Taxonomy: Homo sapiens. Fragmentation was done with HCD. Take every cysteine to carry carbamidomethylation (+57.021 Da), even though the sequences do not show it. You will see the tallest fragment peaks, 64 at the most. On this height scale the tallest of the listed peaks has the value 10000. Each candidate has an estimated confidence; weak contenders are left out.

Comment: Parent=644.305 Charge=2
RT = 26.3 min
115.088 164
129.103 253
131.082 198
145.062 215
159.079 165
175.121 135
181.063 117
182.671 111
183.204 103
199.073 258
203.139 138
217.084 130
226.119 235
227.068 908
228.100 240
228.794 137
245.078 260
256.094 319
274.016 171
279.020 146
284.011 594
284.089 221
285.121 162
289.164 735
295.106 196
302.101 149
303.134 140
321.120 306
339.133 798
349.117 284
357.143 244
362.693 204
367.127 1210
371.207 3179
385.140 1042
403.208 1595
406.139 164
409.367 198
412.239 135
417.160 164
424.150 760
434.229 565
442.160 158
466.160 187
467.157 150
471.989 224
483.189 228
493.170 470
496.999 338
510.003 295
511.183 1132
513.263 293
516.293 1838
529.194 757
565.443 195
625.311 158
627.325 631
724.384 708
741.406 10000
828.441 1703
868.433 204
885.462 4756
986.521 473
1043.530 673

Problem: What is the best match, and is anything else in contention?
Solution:
  EDGTGSPQLNNR (almost certain, 99%)

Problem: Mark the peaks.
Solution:
  741.406 y6
  885.462 y8
  371.207 y6^2
  516.293 y4
  828.441 y7
  403.208 y3
  385.140 b4-18
  227.068 b2-18
  529.194 b6-18
  289.164 y2
  724.384 y6-17
  1043.530 y10
  627.325 y5-17
  434.229 y8-18^2
  513.263 y10-18^2
  245.078 b2
  226.119 internal PQ
  284.089 b3-18
  145.062 internal GS
  362.693 y6-17^2
  868.433 y8-17
  131.082 internal GT-28
  159.079 internal GT
  442.160 b5-18
  302.101 b3
  303.134 internal GTGS
  175.121 y1
  217.084 a2

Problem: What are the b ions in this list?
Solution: b2 and b3.